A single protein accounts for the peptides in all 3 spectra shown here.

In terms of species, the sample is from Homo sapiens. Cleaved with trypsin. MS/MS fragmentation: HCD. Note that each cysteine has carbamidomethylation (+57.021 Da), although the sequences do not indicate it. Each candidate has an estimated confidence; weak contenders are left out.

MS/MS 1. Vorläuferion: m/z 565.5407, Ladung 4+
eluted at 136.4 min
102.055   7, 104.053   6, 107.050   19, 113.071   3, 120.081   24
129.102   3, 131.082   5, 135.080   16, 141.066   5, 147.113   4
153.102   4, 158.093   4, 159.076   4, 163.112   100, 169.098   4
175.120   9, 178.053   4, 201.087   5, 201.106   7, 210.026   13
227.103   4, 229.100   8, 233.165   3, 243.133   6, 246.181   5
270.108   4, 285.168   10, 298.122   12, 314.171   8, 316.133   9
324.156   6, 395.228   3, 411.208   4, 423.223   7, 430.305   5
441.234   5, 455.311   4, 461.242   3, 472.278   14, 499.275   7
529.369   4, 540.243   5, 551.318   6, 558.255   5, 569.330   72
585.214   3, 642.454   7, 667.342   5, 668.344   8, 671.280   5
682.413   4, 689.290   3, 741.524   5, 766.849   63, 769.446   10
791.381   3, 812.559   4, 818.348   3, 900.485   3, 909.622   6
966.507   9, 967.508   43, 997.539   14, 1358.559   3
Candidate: GTEAAGAMFLEAIPMSIPPEVK
Estimated confidence: almost certain, 99%
Marked peaks: 147.113 [y1], 246.181 [y2], 472.278 [y4], 569.330 [y5], 285.168 [y5^2+], 682.413 [y6], 769.446 [y7], 900.485 [y8], 997.539 [y9], 499.275 [y9^2+], 159.076 [b2], 558.255 [b7], 689.290 [b8], 129.102 [y1-18], 551.318 [y5-18], 141.066 [b2-18], 270.108 [b3-18], 540.243 [b7-18], 671.280 [b8-18], 818.348 [b9-18], 131.082 [a2], 298.122 [internal PMS-18], 314.171 [internal LEA], 316.133 [internal PMS], 324.156 [internal PPE], 395.228 [internal SIPP], 423.223 [internal PPEV], 461.242 [internal FLEA], 102.055 [immonium E], 104.053 [immonium M], 120.081 [immonium F]

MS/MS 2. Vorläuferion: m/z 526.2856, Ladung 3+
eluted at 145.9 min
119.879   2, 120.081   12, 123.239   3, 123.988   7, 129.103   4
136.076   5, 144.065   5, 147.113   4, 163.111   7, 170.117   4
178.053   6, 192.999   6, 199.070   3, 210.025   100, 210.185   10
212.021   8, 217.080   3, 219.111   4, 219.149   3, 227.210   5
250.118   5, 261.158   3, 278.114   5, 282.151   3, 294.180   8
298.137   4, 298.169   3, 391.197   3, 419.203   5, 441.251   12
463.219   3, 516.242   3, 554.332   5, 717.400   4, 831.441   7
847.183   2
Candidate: DTVFALVNYIFFK
Estimated confidence: almost certain, 99%
Marked peaks: 147.113 [y1], 294.180 [y2], 441.251 [y3], 554.332 [y4], 717.400 [y5], 831.441 [y6], 217.080 [b2], 463.219 [b4], 129.103 [y1-18], 199.070 [b2-18], 298.137 [b3-18], 516.242 [b5-18], 391.197 [internal NYI], 120.081 [immonium F], 136.076 [immonium Y]

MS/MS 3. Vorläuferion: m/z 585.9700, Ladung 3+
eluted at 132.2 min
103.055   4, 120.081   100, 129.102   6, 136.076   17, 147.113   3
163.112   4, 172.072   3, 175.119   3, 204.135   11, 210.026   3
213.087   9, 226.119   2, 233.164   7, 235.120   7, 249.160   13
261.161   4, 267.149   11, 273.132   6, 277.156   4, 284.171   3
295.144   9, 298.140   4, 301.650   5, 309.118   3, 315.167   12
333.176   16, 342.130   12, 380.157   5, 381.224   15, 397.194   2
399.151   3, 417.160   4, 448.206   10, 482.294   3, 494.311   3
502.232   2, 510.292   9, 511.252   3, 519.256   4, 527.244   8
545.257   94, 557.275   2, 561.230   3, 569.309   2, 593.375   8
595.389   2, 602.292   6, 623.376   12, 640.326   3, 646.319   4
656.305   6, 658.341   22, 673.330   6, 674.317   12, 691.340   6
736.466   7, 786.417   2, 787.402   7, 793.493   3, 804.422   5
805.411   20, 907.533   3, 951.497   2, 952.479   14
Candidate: YLGNATAIFFLPDEGK
Estimated confidence: almost certain, 99%
Marked peaks: 147.113 [y1], 204.135 [y2], 333.176 [y3], 448.206 [y4], 545.257 [y5], 273.132 [y5^2+], 658.341 [y6], 805.411 [y7], 952.479 [y8], 277.156 [b2], 519.256 [b5], 691.340 [b7], 804.422 [b8], 951.497 [b9], 129.102 [y1-18], 315.167 [y3-18], 527.244 [y5-18], 640.326 [y6-18], 502.232 [b5-17], 602.292 [b6-18], 673.330 [b7-18], 674.317 [b7-17], 786.417 [b8-18], 787.402 [b8-17], 249.160 [a2], 172.072 [internal GN], 213.087 [internal PD], 233.164 [internal IF-28], 261.161 [internal IF], 267.149 [internal FF-28], 295.144 [internal FF], 342.130 [internal PDE], 399.151 [internal PDEG], 120.081 [immonium F], 136.076 [immonium Y]
Looks chimeric with: IPAEVLILNSIVLPHK [z=3] - 284.171 [y2], 381.224 [y3], 494.311 [y4], 510.292 [b5], 593.375 [y5], 623.376 [b6], 736.466 [b7], 793.493 [y7], 907.533 [y8]

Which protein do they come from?
Alpha-1-antitrypsin (SERPINA1, P01009).

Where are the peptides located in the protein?
DTVFALVNYIFFK (203-215), YLGNATAIFFLPDEGK (268-283), GTEAAGAMFLEAIPMSIPPEVK (368-389).

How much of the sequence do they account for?
12% coverage, from 51 of 418 residues.